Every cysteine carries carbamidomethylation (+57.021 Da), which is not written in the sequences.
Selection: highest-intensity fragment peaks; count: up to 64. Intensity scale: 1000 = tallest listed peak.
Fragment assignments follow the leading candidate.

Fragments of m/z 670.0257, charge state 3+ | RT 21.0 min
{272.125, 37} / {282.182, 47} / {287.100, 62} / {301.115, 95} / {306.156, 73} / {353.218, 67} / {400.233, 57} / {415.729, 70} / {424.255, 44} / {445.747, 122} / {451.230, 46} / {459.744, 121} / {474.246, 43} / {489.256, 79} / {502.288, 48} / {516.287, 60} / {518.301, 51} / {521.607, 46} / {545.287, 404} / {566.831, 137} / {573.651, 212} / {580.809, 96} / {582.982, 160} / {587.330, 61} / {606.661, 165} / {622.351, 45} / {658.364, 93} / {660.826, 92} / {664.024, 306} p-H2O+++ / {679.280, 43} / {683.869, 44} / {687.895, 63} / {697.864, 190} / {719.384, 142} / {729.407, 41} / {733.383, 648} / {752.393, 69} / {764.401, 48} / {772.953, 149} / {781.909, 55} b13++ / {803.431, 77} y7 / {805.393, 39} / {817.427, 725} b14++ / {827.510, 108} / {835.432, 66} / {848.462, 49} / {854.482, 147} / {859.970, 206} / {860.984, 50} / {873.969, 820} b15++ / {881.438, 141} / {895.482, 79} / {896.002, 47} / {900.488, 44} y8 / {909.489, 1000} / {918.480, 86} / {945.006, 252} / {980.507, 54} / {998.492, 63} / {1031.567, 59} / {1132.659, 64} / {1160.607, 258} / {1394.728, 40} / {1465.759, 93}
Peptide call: RARYTAELFPELDAISR
Conf.: 90%
Modified residues: none
Chemical formula: C89H142N26O27
Monoisotopic mass: 2007.0538 Da
Intensity explained: 23%
Observed mass: 2007.055 Da

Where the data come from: Taxonomy: Myxococcus xanthus DK 1622. Experimental condition: strain: DK1622 background; material: cells. Peptides were produced with trypsin as the protease. Instrument: Orbitrap Exploris 480, HCD.